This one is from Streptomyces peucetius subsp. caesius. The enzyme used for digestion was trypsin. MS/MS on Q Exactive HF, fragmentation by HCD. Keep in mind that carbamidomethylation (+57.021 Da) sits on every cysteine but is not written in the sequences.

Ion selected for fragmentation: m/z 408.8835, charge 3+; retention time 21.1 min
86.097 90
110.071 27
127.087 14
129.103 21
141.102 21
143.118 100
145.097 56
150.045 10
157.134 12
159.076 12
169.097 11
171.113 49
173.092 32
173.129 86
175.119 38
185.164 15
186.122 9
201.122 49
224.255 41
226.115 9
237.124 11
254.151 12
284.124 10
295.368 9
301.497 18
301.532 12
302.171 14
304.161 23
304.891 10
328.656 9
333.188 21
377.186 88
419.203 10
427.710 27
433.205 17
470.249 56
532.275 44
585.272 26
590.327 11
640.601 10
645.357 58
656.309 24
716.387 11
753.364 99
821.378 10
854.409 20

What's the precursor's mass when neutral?
Taking the proton mass 1.00728 off the m/z and then multiplying by 3 gives 1223.629 Da.

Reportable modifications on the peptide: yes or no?
No, nothing to report.

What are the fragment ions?
y1 at 175.119, y3 at 333.188, y4 at 470.249, y5 at 585.272, y6 at 656.309, y6^2 at 328.656, y7 at 753.364, y7^2 at 377.186, y8 at 854.409, y8^2 at 427.710, b2 at 171.113, a2 at 143.118, int PA-CO at 141.102, int AS at 159.076, int PA at 169.097, int SL-CO at 173.129, int SL at 201.122, int PAD at 284.124, int SLT at 302.171, L/I immonium at 86.097, H immonium at 110.071

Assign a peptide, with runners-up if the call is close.
1. VASLTPADHASR | confident

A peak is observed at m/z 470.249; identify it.
What appears at m/z 470.249 is y4, namely the last 4 residues (HASR), charge 1+.

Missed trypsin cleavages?
Count: 0.

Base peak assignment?
The peak at m/z 143.118 is assigned to a2, which represents the first 2 residues (VA), charge 1+, minus CO.

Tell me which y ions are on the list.
y1, y3, y4, y5, y6, y7 and y8.